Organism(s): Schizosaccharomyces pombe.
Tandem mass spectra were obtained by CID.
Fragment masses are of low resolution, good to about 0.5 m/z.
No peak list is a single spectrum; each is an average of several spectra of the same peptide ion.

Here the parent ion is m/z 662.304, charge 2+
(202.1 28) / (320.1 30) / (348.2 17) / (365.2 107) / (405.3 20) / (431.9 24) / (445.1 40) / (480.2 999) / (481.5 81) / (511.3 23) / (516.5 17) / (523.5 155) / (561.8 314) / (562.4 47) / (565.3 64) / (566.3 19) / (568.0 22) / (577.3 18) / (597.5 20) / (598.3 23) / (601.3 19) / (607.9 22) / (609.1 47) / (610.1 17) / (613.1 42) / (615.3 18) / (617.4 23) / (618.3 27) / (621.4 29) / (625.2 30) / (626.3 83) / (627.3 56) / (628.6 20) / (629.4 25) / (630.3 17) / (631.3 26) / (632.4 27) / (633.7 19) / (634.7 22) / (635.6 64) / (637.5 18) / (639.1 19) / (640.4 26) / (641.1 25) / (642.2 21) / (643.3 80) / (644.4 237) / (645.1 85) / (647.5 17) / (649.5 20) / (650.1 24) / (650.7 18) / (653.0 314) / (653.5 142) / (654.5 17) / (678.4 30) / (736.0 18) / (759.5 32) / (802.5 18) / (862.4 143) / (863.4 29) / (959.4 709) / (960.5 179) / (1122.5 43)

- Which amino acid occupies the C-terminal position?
  That is arginine (R).

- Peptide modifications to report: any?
  Yes, namely carbamidomethylation on C8.

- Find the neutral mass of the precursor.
  1322.593 Da, calculated as (m/z − 1.00728) × 2.

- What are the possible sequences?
  SNYPPSLC(cam)TER (99%)

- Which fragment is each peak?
  405.3 y3 +TER; 565.3 y4 +C(cam); 678.4 y5 +L; 862.4 y7 +PS; 431.9 y7(2+); 959.4 y8 +P; 480.2 y8(2+); 1122.5 y9 +Y; 561.8 y9(2+); 202.1 b2 +SN; 365.2 b3 +Y; 759.5 b7; 445.1 b4-NH3; 629.4 b6-NH3; 618.3 a6; 653.0 precursor-H2O(2+); 566.3 y4 13C; 863.4 y7 13C; 960.5 y8 13C